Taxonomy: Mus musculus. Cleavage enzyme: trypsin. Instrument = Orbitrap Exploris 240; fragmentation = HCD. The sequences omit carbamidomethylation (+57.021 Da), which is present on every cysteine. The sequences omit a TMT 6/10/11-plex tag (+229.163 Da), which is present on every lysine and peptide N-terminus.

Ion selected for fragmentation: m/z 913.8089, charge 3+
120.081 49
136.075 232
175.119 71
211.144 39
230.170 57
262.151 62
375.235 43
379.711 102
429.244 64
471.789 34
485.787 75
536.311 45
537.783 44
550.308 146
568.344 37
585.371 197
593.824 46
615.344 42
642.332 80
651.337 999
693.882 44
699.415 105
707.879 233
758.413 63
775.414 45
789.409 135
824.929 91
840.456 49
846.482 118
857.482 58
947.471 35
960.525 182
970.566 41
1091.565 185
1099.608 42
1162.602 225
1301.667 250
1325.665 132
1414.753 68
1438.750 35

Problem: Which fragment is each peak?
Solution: [(120.081, "imm. F"), (136.075, "imm. Y"), (175.119, "y1"), (211.144, "int(PI)"), (230.170, "tag ion"), (262.151, "y2"), (375.235, "y3"), (379.711, "b4(2+)"), (429.244, "b5(2+)"), (485.787, "b6(2+)"), (550.308, "b7(2+)"), (568.344, "y5-NH3"), (585.371, "y5"), (593.824, "b8(2+)"), (642.332, "b9-H2O(2+)"), (651.337, "b9(2+)"), (699.415, "y6"), (707.879, "b10(2+)"), (758.413, "b4"), (789.409, "b11(2+)"), (824.929, "b12(2+)"), (840.456, "b5-NH3"), (846.482, "y7"), (857.482, "b5"), (947.471, "b14(2+)"), (960.525, "y8"), (970.566, "b6"), (1091.565, "y9"), (1099.608, "b7"), (1162.602, "y10"), (1301.667, "b9"), (1325.665, "y11"), (1414.753, "b10"), (1438.750, "y12")]

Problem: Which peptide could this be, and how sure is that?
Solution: RGWEVLESDLYAMNFNPIISR [0.99]

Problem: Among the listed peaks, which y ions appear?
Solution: y1, y2, y3, y5, y6, y7, y8, y9, y10, y11 and y12.